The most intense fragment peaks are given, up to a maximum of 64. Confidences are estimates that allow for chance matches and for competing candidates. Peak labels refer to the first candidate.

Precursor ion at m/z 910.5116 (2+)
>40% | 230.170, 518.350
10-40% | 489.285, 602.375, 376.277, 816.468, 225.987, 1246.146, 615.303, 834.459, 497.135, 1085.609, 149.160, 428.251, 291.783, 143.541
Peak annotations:
376.277,y1 +K[TMT6plex]
518.350,y3 +AA
834.459,y6 +NSD
489.285,b3 +[TMT6plex]-ATS
602.375,b4 +L
816.468,b6 +VD
230.170,tag ion
Match: [TMT6plex]-ATSLVDAVNSDAAK[TMT6plex] (confidence 0.90)
Error: -0.4 ppm
Cleavages seen: 6 of 13
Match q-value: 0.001
Source protein: Tyrosine-protein kinase ABL1 (ABL1, P00519)
Position in protein: 934-947
Observed mass: 1819.009 Da

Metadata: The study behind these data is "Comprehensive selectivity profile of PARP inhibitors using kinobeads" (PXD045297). The sample comes from Homo sapiens. Lysate mix (HEK293, K-562, placenta, HepG2) incubated with kinobeads and inhibitor dose series (30 uM start, 5-fold dilution); TMT labelled, no offline fractionation, Orbitrap LC-MS/MS. Recorded for this sample: material: lysate mix of HEK293, K-562, HepG2 cells and placenta; method: kinobeads pull-down, TMT labelled. Protease used: trypsin.